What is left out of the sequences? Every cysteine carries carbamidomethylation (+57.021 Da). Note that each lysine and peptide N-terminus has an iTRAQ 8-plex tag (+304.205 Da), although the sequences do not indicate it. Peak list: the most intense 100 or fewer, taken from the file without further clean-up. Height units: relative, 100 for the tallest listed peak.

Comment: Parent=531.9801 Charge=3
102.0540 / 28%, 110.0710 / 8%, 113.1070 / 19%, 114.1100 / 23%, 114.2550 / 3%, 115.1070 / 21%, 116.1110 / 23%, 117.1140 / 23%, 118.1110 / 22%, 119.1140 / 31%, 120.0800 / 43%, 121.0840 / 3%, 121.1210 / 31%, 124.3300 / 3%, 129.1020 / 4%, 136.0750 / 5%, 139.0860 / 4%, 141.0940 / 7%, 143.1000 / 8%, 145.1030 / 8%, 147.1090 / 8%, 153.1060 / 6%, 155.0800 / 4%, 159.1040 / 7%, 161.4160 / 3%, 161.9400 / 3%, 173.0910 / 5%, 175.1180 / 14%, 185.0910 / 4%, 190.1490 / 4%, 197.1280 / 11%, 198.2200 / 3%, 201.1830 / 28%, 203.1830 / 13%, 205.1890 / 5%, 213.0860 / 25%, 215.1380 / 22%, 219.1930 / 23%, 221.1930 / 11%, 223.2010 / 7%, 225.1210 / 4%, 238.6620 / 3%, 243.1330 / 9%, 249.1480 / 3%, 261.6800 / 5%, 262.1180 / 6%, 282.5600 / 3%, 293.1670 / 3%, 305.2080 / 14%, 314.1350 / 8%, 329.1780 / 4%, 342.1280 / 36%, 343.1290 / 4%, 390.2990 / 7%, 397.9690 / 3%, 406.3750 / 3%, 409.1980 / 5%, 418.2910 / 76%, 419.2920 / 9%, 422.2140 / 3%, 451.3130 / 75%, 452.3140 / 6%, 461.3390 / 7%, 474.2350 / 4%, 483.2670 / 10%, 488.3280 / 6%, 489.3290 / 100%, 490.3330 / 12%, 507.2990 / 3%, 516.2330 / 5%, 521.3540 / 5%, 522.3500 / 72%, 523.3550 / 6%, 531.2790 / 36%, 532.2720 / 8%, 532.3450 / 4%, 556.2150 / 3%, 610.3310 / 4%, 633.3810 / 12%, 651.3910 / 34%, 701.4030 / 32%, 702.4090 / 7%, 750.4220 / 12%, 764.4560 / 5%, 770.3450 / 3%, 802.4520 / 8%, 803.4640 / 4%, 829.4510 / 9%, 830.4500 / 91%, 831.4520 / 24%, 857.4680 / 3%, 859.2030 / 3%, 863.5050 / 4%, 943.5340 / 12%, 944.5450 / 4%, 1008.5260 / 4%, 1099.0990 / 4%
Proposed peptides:
* LAPDELEAK (99%)
Calculated mass: 1592.9235 Da
Precursor error: -3.1 ppm
Explained intensity: 69%
Backbone bonds with an ion: 8 of 8
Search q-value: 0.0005
Observed mass: 1592.918 Da
Order taken from the database: none
Annotation:
451.3130: y1
522.3500: y2
261.6800: y2++
651.3910: y3
1008.5260: y6
418.2910: b1
489.3290: b2
701.4030: b4
830.4500: b5
943.5340: b6
633.3810: y3-H2O
390.2990: a1
461.3390: a2
802.4520: a5
185.0910: PD-CO internal
213.0860: PD internal
215.1380: EL-CO internal
225.1210: EL-H2O internal
243.1330: EL internal
342.1280: PDE internal
102.0540: E immonium
305.2080: whole tag
113.1070: tag reporter
114.1100: tag reporter
115.1070: tag reporter
116.1110: tag reporter
117.1140: tag reporter
118.1110: tag reporter
119.1140: tag reporter
121.1210: tag reporter
343.1290: PDE internal iso1
419.2920: b1 iso1
452.3140: y1 iso1
490.3330: b2 iso1
523.3550: y2 iso1
702.4090: b4 iso1
831.4520: b5 iso1
944.5450: b6 iso1

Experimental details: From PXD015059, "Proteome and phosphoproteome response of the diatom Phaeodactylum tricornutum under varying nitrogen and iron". Sampled organism(s): Phaeodactylum tricornutum. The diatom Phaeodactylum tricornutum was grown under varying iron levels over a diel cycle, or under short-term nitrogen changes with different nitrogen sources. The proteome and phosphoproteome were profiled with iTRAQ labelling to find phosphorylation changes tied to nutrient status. Digest: trypsin. Run on LTQ Orbitrap Velos.